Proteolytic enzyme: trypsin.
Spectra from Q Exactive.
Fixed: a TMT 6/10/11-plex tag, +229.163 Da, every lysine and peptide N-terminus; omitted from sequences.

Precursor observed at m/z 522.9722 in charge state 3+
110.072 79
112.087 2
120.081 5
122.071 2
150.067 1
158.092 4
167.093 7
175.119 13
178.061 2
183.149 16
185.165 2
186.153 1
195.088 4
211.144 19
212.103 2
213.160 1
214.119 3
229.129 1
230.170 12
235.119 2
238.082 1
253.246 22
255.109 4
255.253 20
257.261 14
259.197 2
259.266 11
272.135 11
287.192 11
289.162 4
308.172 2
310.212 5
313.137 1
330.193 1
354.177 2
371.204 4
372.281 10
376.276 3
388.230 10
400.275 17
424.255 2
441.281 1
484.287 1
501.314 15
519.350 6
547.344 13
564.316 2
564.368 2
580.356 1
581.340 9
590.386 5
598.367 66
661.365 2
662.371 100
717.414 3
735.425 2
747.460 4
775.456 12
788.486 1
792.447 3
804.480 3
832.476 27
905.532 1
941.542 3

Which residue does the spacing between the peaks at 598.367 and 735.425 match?
Gap 137.058: histidine (H), residue mass 137.059.

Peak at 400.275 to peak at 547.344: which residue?
A residue mass of 147.068, that of phenylalanine (F), matches the observed gap of 147.069.

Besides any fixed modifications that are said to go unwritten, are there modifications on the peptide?
None.

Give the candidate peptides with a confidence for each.
GLFDLGHPLVNR (confident)

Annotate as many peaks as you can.
y_1+ = 175.119; y_2+ = 289.162; y_3+ = 388.230; y_4+ = 501.314; y_5+ = 598.367; y_6+ = 735.425; y_7+ = 792.447; y_8+ = 905.532; b_1+ = 287.192; b_2+ = 400.275; b_3+ = 547.344; b_4+ = 662.371; b_5+ = 775.456; b_6+ = 832.476; y_1-NH3+ = 158.092; y_2-NH3+ = 272.135; y_3-NH3+ = 371.204; y_4-NH3+ = 484.287; y_5-NH3+ = 581.340; a_1+ = 259.197; a_2+ = 372.281; a_3+ = 519.350; a_5+ = 747.460; a_6+ = 804.480; int. GH-CO = 167.093; int. PL-CO = 183.149; int. LV-CO = 185.165; int. GH = 195.088; int. PL = 211.144; int. LV = 213.160; int. VN = 214.119; int. HP = 235.119; int. LGH = 308.172; int. PLV = 310.212; int. PLVN = 424.255; Imm-H = 110.072; Imm-R-NH3 = 112.087; Imm-F = 120.081; tag ion = 230.170

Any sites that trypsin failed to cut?
The peptide contains none.

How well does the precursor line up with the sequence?
Expected m/z 522.9700; deviation +4.3 ppm.